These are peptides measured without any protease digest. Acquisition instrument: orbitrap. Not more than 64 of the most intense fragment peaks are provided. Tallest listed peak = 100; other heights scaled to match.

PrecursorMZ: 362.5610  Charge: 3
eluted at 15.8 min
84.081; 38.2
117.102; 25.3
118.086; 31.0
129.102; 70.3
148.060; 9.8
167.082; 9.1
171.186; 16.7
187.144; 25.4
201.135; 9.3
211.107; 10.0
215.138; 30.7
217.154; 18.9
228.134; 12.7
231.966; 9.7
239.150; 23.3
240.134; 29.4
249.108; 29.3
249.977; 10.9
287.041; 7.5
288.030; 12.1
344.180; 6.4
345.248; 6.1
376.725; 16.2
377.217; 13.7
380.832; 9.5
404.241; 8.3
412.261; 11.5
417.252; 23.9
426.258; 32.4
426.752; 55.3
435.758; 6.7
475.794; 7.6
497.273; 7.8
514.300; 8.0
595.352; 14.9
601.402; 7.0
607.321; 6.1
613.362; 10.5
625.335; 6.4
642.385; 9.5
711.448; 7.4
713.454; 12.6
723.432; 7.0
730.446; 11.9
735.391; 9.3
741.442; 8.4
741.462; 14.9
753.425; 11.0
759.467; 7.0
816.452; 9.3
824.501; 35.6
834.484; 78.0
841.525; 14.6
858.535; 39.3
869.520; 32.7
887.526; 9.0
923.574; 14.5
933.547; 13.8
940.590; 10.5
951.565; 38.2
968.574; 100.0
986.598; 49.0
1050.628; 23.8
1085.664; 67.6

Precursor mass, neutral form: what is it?
1084.661 Da, calculated as (m/z − 1.00728) × 3.

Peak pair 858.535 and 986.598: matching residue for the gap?
The gap is 128.063, which matches glutamine (Q), residue mass 128.059.

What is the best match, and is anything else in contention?
VQKEKQKVV
Confidence in the match: 99%

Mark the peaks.
84.081 [immonium K-NH3]; 118.086 [y1]; 211.107 [b2-NH3]; 217.154 [y2]; 228.134 [b2]; 345.248 [y3]; 426.258 [b7-H2O++]; 426.752 [b7-NH3++]; 475.794 [b8-H2O++]; 514.300 [QKEK internal]; 595.352 [b5-H2O]; 601.402 [y5]; 613.362 [b5]; 730.446 [y6]; 841.525 [a7]; 858.535 [y7]; 869.520 [b7]; 951.565 [b8-NH3]; 986.598 [y8]; 1085.664 [precursor]

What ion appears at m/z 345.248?
The signal at m/z 345.248 is annotated y3: the last 3 residues (KVV), charge 1+.